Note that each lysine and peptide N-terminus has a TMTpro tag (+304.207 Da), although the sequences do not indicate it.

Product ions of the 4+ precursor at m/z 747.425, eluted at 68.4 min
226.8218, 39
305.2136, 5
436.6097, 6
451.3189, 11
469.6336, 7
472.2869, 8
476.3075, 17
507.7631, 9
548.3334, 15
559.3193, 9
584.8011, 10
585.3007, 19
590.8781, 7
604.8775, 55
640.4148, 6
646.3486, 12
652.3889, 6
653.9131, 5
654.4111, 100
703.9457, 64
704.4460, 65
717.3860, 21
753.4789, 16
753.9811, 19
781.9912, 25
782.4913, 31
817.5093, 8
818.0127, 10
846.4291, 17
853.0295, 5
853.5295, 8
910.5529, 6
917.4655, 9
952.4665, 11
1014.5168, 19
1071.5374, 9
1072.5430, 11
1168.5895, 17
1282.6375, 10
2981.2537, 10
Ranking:
1. KVDSGLVVVGAAGGPGPAEASSPLSR: 99%
Molecular formula: C118[13C]14H222N32[15N]4O41; Calculated mass: 2985.6744 Da; Share of listed intensity explained: 82%; Bond coverage: 18 of 25; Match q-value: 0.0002; Species: Bdellovibrio bacteriovorus; Neutral mass: 2985.671 Da
Identified fragments:
b7++: 654.4111
b8++ 13C: 704.4460
b8++: 703.9457
b6++: 604.8775
b10++ 13C: 782.4913
b10++: 781.9912
y7: 717.3860
b9++ 13C: 753.9811
y10: 1014.5168
y12: 1168.5895
b3++: 476.3075
y8: 846.4291
b9++: 753.4789
b5++: 548.3334
y6: 646.3486
y11 13C: 1072.5430
b11++ 13C: 818.0127
y14: 1282.6375
y12++: 584.8011
y11: 1071.5374
y9: 917.4655
y10++: 507.7631
y5: 559.3193
b11++: 817.5093
y4: 472.2869
b12++ 13C: 853.5295
b12++: 853.0295
whole tag: 305.2136

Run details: Species: Bdellovibrio bacteriovorus HD100. Experimental condition: strain: HD100 and K-12 MG1655; material: cell pellet; genotype: wild type; medium: Ca/HEPES buffer. The proteins underwent trypsin digestion. MS instrument: Orbitrap Fusion Lumos.